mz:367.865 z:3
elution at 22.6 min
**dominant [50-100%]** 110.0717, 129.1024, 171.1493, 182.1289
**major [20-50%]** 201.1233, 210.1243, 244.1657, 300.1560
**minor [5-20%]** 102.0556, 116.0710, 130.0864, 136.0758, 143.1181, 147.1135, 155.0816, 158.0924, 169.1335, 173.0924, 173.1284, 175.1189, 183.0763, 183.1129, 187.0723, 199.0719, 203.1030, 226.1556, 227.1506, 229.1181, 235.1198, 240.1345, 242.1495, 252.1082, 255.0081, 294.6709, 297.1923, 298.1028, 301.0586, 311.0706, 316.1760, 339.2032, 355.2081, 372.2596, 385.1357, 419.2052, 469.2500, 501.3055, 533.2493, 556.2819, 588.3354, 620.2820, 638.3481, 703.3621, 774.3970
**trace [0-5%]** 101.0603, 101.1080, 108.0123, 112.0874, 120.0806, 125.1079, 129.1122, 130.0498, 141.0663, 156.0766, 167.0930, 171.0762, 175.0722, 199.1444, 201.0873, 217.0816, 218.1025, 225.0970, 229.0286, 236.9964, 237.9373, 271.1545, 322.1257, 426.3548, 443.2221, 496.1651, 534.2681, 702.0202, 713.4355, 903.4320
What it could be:
1) VVEADSEKPK	99%
Modified residues: none; Elemental formula: C47H80N12O18; Calculated monoisotopic mass: 1100.5714 Da; Precursor neutral mass: 1100.573 Da
Peaks accounted for: immonium K at 101.1080 | immonium E at 102.0556 | y1-H2O+ at 129.1024 | y1-NH3+ at 130.0864 | y1+ at 147.1135 | a2+ at 171.1493 | b2+ at 199.1444 | y2-H2O+ at 226.1556 | y4-H2O++ at 242.1495 | y2+ at 244.1657 | y5++ at 294.6709 | y3+ at 372.2596 | y8-H2O++ at 443.2221 | y4+ at 501.3055 | y5+ at 588.3354 | y6+ at 703.3621 | y7+ at 774.3970 | y8+ at 903.4320

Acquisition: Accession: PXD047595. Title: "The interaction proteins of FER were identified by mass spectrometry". In terms of species, the sample is from Arabidopsis thaliana. The peptides result from digestion with trypsin. Note that the data were acquired on Q Exactive Plus with HCD fragmentation.